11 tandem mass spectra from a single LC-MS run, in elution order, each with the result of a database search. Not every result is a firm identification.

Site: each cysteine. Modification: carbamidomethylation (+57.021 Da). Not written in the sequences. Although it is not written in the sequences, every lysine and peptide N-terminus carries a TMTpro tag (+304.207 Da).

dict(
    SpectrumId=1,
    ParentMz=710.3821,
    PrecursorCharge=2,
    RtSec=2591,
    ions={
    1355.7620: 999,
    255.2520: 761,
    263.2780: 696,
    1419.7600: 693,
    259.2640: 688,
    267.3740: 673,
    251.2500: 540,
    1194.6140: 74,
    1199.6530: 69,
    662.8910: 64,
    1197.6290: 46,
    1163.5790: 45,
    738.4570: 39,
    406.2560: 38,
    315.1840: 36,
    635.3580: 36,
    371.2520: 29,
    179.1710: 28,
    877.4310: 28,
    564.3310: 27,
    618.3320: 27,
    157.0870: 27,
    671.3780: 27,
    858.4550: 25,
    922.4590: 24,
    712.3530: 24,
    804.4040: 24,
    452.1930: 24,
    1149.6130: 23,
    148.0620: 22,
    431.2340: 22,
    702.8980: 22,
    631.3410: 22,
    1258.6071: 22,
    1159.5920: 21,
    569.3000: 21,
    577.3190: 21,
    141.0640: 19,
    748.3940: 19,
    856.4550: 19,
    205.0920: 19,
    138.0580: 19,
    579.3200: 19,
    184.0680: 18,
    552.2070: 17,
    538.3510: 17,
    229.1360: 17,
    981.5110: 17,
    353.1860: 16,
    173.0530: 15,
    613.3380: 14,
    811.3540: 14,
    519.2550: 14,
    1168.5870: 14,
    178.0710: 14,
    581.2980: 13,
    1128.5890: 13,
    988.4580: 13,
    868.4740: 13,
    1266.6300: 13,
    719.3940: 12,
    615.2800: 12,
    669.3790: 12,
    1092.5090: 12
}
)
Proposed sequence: none found
Precursor neutral mass: 1418.750 Da

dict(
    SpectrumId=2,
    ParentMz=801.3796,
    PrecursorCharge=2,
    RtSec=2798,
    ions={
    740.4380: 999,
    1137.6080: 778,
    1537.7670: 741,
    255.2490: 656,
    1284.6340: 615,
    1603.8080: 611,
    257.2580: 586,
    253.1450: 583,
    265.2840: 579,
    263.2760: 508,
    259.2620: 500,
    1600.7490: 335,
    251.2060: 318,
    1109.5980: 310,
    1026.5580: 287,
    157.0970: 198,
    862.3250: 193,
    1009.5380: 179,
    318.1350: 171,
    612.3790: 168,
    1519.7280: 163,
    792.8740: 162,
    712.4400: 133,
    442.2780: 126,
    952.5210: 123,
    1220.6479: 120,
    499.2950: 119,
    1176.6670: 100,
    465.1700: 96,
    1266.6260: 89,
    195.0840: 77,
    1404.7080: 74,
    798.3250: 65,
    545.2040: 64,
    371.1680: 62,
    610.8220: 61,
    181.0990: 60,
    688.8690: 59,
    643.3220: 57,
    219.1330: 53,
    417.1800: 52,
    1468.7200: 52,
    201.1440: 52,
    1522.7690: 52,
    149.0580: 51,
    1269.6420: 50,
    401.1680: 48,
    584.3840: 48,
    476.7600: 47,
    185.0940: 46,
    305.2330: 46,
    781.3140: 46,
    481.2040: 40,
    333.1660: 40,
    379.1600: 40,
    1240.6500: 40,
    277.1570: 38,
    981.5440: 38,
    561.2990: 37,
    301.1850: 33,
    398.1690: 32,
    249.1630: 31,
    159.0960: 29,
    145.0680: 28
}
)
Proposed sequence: no reliable match
Precursor neutral mass: 1600.745 Da

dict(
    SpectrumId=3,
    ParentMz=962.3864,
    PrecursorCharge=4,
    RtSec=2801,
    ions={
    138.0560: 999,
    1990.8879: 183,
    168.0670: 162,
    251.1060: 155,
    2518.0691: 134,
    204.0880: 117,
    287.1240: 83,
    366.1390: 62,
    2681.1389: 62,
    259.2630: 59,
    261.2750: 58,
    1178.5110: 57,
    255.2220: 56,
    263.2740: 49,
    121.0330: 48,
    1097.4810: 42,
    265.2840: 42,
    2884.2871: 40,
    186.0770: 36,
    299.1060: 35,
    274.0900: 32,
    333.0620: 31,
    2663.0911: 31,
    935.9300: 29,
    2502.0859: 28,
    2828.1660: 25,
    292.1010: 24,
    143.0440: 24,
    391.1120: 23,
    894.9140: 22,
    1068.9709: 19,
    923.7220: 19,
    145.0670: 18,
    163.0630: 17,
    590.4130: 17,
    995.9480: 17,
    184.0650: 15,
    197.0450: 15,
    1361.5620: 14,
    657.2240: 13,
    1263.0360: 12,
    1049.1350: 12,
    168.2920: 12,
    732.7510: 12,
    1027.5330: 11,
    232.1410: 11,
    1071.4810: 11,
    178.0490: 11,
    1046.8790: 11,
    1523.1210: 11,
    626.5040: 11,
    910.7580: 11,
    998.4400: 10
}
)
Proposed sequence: no confident match
Precursor neutral mass: 3845.516 Da

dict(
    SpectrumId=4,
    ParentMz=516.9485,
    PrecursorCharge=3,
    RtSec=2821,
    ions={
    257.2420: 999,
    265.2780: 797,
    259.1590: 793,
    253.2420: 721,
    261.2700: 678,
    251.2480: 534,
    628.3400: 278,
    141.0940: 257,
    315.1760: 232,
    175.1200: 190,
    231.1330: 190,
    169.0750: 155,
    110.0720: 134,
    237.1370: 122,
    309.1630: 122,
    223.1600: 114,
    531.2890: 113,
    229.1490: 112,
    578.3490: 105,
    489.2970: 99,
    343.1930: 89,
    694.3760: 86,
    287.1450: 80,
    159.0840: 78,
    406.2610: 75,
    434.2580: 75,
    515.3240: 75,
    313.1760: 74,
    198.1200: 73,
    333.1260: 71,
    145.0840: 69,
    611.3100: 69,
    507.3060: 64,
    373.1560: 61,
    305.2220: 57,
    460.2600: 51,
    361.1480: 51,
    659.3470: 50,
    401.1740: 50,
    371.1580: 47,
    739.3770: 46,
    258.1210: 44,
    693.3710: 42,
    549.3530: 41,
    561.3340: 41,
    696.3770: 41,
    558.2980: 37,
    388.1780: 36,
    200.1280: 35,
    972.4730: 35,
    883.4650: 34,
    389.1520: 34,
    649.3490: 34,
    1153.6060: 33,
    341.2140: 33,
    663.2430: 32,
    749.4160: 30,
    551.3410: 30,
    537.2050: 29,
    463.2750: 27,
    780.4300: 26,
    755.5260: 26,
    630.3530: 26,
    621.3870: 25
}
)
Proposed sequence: no reliable match
Precursor neutral mass: 1547.824 Da

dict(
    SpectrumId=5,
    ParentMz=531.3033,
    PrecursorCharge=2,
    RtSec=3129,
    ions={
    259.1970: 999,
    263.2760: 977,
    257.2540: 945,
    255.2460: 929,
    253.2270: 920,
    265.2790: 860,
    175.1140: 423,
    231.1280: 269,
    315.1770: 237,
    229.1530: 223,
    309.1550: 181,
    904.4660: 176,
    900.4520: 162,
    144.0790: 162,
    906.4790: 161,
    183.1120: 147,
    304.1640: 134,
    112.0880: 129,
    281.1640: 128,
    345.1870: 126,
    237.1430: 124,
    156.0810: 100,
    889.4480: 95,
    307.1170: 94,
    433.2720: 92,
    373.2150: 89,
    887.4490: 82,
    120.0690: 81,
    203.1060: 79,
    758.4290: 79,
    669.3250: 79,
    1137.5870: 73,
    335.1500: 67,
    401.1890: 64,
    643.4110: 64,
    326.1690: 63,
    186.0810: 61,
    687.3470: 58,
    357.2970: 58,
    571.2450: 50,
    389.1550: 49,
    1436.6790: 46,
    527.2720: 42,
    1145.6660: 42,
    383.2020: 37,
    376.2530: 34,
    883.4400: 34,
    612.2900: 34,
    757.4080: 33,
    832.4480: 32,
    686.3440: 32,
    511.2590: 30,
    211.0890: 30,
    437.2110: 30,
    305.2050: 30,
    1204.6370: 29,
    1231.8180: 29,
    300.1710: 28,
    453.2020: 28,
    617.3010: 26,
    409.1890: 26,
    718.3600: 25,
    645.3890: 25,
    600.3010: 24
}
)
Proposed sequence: AGPLDER
Estimated confidence: toss-up
Precursor neutral mass: 1060.592 Da
Interpreted peaks: y2 (304.1640) | y6 (686.3440) | b1 (376.2530) | b2 (433.2720) | b4 (643.4110) | b5 (758.4290) | y5-NH3 (612.2900) | y6-NH3 (669.3250) | Imm-R-NH3 (112.0880)

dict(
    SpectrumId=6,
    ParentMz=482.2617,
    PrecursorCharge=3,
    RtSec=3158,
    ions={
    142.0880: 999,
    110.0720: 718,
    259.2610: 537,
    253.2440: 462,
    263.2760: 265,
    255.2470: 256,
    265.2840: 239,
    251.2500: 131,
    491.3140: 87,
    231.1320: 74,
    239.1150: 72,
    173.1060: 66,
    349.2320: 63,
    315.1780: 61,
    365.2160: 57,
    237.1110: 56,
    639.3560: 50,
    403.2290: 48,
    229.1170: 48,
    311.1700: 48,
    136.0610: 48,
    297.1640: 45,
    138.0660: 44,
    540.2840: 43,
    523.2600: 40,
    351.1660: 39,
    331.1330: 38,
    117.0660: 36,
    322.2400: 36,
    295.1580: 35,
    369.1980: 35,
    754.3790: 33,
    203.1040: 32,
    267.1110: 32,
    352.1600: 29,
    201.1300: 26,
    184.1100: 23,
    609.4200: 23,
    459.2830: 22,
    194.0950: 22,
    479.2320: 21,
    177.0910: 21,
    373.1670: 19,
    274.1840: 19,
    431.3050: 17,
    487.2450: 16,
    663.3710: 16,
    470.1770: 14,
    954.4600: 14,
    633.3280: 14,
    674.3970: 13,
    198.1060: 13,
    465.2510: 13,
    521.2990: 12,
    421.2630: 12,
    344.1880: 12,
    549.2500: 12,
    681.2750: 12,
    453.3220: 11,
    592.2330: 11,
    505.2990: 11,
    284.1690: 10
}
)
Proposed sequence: none found
Precursor neutral mass: 1443.763 Da

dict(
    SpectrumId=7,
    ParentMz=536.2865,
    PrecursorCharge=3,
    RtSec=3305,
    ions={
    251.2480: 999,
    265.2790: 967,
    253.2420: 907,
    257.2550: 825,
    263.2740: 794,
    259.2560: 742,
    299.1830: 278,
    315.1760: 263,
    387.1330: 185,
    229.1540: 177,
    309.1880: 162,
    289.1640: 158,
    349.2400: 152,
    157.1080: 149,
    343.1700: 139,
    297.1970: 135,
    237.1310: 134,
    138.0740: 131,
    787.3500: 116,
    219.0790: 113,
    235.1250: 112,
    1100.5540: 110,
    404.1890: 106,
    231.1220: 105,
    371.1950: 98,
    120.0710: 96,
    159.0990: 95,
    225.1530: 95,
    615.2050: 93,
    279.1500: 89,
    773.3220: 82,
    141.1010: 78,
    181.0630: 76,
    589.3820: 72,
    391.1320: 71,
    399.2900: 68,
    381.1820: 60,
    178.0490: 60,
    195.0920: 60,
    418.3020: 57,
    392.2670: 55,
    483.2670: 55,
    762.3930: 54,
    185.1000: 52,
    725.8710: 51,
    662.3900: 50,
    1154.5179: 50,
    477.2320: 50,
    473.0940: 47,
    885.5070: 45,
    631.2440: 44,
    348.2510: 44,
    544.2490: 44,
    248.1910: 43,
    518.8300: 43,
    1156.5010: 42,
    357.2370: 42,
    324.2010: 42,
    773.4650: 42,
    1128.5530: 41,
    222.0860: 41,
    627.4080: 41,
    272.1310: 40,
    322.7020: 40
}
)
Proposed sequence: no peptide assigned
Precursor neutral mass: 1605.838 Da

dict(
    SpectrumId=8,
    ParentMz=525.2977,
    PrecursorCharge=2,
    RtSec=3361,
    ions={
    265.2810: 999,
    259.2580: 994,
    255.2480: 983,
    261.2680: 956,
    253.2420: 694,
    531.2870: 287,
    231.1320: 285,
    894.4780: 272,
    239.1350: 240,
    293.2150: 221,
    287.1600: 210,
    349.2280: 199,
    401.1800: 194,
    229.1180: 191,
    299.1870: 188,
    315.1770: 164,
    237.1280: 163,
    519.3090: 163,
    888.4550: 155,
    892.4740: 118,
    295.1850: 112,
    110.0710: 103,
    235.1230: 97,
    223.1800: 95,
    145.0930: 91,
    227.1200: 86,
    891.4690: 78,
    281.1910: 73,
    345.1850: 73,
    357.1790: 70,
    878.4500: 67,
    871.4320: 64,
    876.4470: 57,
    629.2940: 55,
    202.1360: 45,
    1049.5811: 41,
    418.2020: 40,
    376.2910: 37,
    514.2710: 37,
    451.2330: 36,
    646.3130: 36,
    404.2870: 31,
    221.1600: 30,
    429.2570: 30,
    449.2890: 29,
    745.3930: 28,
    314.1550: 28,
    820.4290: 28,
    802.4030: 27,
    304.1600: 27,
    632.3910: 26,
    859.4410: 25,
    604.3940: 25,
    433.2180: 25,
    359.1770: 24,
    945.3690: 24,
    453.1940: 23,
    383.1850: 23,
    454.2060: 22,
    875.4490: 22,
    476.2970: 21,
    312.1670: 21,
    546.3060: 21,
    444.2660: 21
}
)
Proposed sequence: VDLGADR
Estimated confidence: toss-up
Precursor neutral mass: 1048.581 Da
Interpreted peaks: y4 (418.2020) | y5 (531.2870) | y6 (646.3130) | b2 (519.3090) | b3 (632.3910) | y4-NH3 (401.1800) | y6-NH3 (629.2940) | a1 (376.2910) | a3 (604.3940) | precursor (1049.5811)

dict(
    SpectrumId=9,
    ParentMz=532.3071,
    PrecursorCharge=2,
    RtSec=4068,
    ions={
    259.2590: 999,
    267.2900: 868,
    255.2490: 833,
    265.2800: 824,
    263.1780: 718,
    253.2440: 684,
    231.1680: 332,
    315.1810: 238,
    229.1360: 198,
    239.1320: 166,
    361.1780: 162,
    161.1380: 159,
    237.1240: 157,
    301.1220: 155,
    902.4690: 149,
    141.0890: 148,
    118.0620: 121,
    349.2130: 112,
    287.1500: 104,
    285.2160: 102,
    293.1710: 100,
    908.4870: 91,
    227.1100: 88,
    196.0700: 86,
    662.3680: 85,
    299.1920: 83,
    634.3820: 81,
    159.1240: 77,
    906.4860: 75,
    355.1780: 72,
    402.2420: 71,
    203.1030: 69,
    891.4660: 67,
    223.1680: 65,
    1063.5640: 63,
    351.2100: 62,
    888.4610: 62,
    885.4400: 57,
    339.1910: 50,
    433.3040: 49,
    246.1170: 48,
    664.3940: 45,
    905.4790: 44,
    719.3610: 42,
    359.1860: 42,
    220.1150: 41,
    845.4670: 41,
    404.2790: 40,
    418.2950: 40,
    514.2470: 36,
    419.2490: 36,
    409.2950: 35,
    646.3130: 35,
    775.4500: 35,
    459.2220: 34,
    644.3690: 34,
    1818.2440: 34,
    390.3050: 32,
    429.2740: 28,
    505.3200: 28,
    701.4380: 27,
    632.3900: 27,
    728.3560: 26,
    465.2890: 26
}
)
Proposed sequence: unidentified
Precursor neutral mass: 1062.600 Da

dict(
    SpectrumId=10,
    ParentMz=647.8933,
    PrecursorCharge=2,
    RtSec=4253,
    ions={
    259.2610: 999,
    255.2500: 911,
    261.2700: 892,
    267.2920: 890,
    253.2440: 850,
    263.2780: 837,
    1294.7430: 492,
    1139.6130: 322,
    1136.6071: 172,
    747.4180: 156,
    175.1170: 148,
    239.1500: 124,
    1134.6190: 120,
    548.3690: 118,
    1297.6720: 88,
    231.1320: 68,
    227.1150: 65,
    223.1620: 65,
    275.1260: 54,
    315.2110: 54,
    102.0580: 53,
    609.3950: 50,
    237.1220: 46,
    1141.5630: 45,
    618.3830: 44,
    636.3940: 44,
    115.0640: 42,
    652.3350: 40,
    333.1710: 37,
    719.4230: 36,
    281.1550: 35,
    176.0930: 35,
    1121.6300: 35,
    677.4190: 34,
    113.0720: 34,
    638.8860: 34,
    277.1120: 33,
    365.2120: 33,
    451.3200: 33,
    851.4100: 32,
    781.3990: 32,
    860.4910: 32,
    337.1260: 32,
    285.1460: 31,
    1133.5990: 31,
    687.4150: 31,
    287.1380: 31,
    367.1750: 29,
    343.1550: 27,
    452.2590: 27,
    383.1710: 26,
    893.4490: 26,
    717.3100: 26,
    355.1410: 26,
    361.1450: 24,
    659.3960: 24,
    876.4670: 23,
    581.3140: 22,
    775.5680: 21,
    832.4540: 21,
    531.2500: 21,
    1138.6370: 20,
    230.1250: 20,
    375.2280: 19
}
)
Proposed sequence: unassigned
Precursor neutral mass: 1293.772 Da

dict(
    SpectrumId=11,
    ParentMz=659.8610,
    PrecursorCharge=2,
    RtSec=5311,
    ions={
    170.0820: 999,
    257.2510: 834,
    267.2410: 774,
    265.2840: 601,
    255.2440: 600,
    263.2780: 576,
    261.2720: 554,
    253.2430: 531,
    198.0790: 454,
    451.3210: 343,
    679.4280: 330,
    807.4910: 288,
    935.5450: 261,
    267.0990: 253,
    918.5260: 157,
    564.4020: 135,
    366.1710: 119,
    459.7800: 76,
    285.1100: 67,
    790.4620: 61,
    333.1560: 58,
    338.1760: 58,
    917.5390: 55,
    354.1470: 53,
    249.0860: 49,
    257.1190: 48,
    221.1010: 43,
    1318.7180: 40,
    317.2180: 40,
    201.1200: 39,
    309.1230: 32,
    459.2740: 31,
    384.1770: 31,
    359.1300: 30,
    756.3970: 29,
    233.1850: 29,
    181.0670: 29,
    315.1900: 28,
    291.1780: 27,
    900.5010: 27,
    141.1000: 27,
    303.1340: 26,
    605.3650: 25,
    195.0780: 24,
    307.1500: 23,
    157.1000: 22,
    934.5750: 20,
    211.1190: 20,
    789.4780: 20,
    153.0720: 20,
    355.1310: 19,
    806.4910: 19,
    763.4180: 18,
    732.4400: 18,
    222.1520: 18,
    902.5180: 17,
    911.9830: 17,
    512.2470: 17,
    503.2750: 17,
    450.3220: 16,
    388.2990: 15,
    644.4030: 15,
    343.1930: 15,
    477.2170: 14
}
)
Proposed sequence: not identified
Precursor neutral mass: 1317.707 Da

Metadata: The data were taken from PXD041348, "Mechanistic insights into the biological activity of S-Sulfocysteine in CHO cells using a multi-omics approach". The sample was sourced from Cricetulus griseus. Sample details: run type: fraction series; strain: CHO-K1 GS; material: cells; extract: tryptic peptides, high pH reversed-phase fraction; fraction: fraction 1. Enzyme: trypsin. Tandem mass spectra were obtained on timsTOF Pro.